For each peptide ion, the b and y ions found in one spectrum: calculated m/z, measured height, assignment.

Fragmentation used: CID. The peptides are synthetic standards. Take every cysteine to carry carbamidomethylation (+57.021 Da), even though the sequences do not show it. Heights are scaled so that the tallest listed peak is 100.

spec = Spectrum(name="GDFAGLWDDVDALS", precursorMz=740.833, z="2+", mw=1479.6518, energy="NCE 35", mzs=np.array([219.134, 320.124, 391.161, 405.198, 448.183, 504.266, 561.267, 619.293, 747.346, 862.373, 920.400, 977.400, 1033.484, 1076.468, 1090.505, 1161.542, 1191.495, 1262.532, 1375.616]), intensities=np.array([3, 3, 6, 9, 6, 3, 69, 6, 16, 9, 84, 22, 6, 19, 12, 9, 9, 100, 3]), ion=["y2", "b3", "b4", "y4", "b5", "y5", "b6", "y6", "b7", "b8", "y8", "b9", "y9", "b10", "y10", "y11", "b11", "b12", "b13"])

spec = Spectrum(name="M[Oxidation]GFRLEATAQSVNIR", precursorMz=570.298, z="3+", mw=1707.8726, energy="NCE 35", mzs=np.array([175.119, 288.203, 358.706, 375.684, 394.225, 402.246, 411.202, 444.749, 461.726, 480.267, 497.245, 501.314, 508.234, 544.788, 561.274, 588.346, 604.790, 621.318, 654.324, 679.381, 711.346, 716.405, 750.360, 752.915, 767.888, 781.426, 787.442, 821.397, 888.490, 922.445, 959.527, 993.482]), intensities=np.array([3, 7, 13, 7, 12, 33, 17, 9, 35, 6, 84, 52, 3, 1, 28, 94, 41, 3, 10, 3, 22, 100, 12, 3, 25, 7, 16, 20, 4, 19, 3, 17]), ion=["y1", "y2", "y6 2+", "b6 2+", "y7 2+", "y3", "b7 2+", "y8 2+", "b8 2+", "y9 2+", "b9 2+", "y4", "b4", "y10 2+", "b10 2+", "y5", "b11 2+", "b5", "b12 2+", "y12 2+", "b13 2+", "y6", "b6", "y13 2+", "b14 2+", "y14 2+", "y7", "b7", "y8", "b8", "y9", "b9"])

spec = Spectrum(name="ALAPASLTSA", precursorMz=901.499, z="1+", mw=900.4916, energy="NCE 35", mzs=np.array([353.218, 424.255, 478.251, 511.287, 624.372, 646.341, 717.378, 725.419, 812.451]), intensities=np.array([1, 4, 2, 6, 29, 100, 25, 27, 28]), ion=["b4", "b5", "y5", "b6", "b7", "y7", "y8", "b8", "b9"])

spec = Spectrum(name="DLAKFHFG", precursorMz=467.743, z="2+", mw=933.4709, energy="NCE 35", mzs=np.array([223.108, 229.118, 300.155, 318.169, 353.687, 356.692, 360.167, 410.229, 428.250, 430.227, 507.235, 575.319, 635.330, 706.367, 712.378]), intensities=np.array([40, 31, 7, 3, 43, 32, 9, 42, 3, 35, 28, 4, 35, 90, 100]), ion=["y2", "b2", "b3", "y5 2+", "y6 2+", "b6 2+", "y3", "y7 2+", "b4", "b7 2+", "y4", "b5", "y5", "y6", "b6"])

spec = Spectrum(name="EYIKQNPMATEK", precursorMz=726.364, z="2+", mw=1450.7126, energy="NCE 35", mzs=np.array([276.155, 293.113, 377.203, 388.701, 448.240, 502.747, 523.769, 579.281, 580.311, 588.790, 653.311, 662.351, 676.333, 776.394, 790.376, 918.435, 1046.530, 1075.524, 1159.614, 1176.572, 1305.614]), intensities=np.array([8, 23, 15, 15, 31, 15, 46, 100, 69, 31, 23, 92, 69, 15, 62, 100, 62, 23, 15, 38, 46]), ion=["y2", "b2", "y3", "b6 2+", "y4", "b8 2+", "y9 2+", "y5", "y10 2+", "b10 2+", "b11 2+", "b5", "y6", "b6", "y7", "y8", "y9", "b9", "y10", "b10", "b11"])

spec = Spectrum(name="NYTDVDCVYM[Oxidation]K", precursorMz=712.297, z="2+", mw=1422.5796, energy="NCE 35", mzs=np.array([278.114, 294.148, 379.161, 457.212, 494.188, 556.280, 573.744, 593.257, 655.276, 831.338, 868.314, 930.406, 967.383, 1045.433, 1130.446, 1146.481, 1277.481]), intensities=np.array([22, 6, 9, 27, 14, 12, 8, 20, 11, 67, 3, 21, 17, 45, 8, 100, 13]), ion=["b2", "y2", "b3", "y3", "b4", "y4", "y9 2+", "b5", "y10 2+", "y6", "b7", "y7", "b8", "y8", "b9", "y9", "b10"])

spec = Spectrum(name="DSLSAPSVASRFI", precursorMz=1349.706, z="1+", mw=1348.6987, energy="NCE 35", mzs=np.array([876.494, 947.531, 1034.563, 1071.543, 1147.647, 1218.611, 1234.679]), intensities=np.array([4, 4, 2, 6, 2, 4, 100]), ion=["y8", "y9", "y10", "b11", "y11", "b12", "y12"])